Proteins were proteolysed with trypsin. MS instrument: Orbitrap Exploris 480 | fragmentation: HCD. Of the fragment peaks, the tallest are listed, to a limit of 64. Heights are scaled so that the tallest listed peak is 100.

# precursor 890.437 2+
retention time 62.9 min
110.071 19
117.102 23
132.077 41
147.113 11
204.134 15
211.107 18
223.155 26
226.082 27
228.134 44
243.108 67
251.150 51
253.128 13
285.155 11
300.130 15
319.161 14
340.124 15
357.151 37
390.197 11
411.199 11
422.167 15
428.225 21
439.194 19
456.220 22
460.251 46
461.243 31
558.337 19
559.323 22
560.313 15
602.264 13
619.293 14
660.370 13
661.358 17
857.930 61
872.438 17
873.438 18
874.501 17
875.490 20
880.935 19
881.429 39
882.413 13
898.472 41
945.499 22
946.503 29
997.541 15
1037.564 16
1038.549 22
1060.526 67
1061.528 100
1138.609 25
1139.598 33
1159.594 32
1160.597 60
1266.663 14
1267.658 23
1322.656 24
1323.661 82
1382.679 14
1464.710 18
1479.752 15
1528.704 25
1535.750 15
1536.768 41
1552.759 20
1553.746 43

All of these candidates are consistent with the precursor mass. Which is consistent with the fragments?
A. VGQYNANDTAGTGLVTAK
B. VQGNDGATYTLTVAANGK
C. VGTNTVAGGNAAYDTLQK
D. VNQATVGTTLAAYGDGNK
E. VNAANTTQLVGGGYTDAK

Choose B, VQGNDGATYTLTVAANGK. For the b and y ions, the match counts are 2 for A, 12 for B, 1 for C, 2 for D and 2 for E.

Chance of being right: 90%
Fragment ions: 460.251 (y5) | 228.134 (b2) | 1138.609 (y11) | 559.323 (y6) | 1552.759 (y16) | 211.107 (b2-NH3) | 874.501 (y9) | 1037.564 (y10) | 204.134 (y2) | 1266.663 (y13) | 660.370 (y7) | 147.113 (y1) | 285.155 (b3)